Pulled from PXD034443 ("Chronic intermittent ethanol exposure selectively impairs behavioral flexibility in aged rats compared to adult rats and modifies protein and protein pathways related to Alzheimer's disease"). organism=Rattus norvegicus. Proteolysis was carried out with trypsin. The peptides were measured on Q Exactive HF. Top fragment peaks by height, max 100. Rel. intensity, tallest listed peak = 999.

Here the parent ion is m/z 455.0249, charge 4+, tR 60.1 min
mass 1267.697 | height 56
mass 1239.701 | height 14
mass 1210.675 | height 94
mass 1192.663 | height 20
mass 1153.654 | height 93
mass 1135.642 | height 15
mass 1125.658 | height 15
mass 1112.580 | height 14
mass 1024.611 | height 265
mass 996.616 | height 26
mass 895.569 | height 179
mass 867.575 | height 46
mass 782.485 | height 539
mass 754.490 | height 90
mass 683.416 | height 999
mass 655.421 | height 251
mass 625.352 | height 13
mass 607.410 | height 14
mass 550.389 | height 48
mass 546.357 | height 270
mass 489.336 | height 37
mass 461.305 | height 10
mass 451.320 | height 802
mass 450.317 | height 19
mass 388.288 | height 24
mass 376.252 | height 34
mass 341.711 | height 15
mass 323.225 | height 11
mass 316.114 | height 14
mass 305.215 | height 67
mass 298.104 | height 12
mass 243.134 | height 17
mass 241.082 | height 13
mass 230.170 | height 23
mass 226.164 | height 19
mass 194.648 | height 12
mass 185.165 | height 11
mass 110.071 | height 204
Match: [+304.2071]-AIGHVIEEGGVK[+304.2071], secure
PTMs: a TMTpro tag on the N-terminus and a TMTpro tag on K12
Chemical formula: C69[13C]14H139N17[15N]4O23
Calculated mass: 1816.0704 Da
Backbone bonds with an ion: 11 of 11
Fragment matches: 110.071: imm. H | 226.164: y1²⁺ | 243.134: int(IE) | 298.104: int(EEG-H2O) | 305.215: intact tag | 316.114: int(EEG) | 376.252: b1 | 451.320: y1 | 489.336: b2 | 546.357: b3 | 550.389: y2 | 607.410: y3 | 625.352: b10-H2O²⁺ | 655.421: a4 | 683.416: b4 | 754.490: a5 | 782.485: b5 | 867.575: a6 | 895.569: b6 | 996.616: a7 | 1024.611: b7 | 1125.658: a8 | 1135.642: b8-H2O | 1153.654: b8 | 1192.663: b9-H2O | 1210.675: b9 | 1239.701: a10 | 1267.697: b10